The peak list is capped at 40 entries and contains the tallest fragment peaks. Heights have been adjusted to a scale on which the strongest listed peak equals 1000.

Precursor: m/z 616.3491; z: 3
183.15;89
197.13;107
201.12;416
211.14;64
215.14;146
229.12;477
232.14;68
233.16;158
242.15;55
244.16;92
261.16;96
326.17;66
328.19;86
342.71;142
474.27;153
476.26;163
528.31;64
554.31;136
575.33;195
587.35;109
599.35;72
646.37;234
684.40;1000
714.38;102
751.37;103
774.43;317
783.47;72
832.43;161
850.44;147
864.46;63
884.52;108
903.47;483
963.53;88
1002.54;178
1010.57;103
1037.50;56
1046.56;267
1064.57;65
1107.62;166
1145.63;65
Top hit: AVIEHGGSVLTVPLLEGR (0.90)
Formula: C82H139N23O25; Monoisotopic mass: 1846.0312 Da; Error: -3.1 ppm; Share of listed intensity explained: 38%; Bonds covered: 8 of 17; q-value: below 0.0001; Protein's organism: Chlorobaculum tepidum; Residues the ladder does not order: A1-S8, L15-E16, G17-R18
Fragment assignments: 232.14 [y2], 474.27 [y4], 587.35 [y5], 684.40 [y6], 342.71 [y6^2], 783.47 [y7], 884.52 [y8], 751.37 [b8], 850.44 [b9], 963.53 [b10], 1064.57 [b11], 832.43 [b9-H2O], 1046.56 [b11-H2O], 1145.63 [b12-H2O]
Further peaks fit a co-eluting peptide: DLVEQAVAMVR, 2+, precursor 615.83. Ions: 229.12 [b2], 328.19 [b3], 476.26 [y4], 575.33 [y5], 646.37 [y6], 774.43 [y7], 903.47 [y8], 1002.54 [y9]

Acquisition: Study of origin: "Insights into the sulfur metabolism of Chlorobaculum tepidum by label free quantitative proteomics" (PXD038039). The sample analysed here came from Chlorobaculum tepidum TLS. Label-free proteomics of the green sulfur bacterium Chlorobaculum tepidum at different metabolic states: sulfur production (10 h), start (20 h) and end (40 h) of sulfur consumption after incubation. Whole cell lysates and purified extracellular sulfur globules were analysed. Experimental condition: material: whole cell lysate; time: 20 hours post incubation. Peptides were generated by digestion with trypsin. Which fragmentation method? HCD.